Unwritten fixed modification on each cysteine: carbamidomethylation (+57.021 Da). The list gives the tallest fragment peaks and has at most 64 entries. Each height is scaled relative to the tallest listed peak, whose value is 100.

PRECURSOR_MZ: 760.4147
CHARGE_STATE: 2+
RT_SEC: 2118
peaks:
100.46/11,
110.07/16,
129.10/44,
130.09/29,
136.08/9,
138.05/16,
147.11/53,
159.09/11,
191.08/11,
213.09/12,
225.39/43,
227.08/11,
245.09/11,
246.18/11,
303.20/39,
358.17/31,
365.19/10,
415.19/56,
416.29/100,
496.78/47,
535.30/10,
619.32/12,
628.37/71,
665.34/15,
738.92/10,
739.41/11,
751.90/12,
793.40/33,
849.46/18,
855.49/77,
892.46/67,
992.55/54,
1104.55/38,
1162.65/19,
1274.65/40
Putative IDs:
#1 [+43.0058]-GSGLGLHGAVPDIGVK [0.85]
#2 other [0.15]
Mods: carbamylation on the N-terminus
Formula: C66H110N20O21
Theoretical neutral mass: 1518.8154 Da
Mass error: -0.4 ppm
Explained intensity: 85%
Bond coverage: 11 of 15
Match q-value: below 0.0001
Species: Mus musculus
Neutral mass: 1518.815 Da
Ion assignments:
110.07 H immonium
129.10 y1-H2O
130.09 y1-NH3
147.11 y1
213.09 internal PD
227.08 b3-H2O
245.09 b3
246.18 y2
303.20 y3
358.17 b4
365.19 internal GLHG
415.19 b5
416.29 y4
496.78 y10²⁺
628.37 y6
665.34 b7
751.90 parent-NH3²⁺
793.40 b9
855.49 y9
892.46 b10
992.55 y10
1104.55 b12
1162.65 y12
1274.65 b14

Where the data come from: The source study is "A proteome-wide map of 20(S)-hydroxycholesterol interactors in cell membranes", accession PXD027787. Material from Mus musculus was analysed. Proteins were subjected to digestion with trypsin. Fragmentation mode: HCD.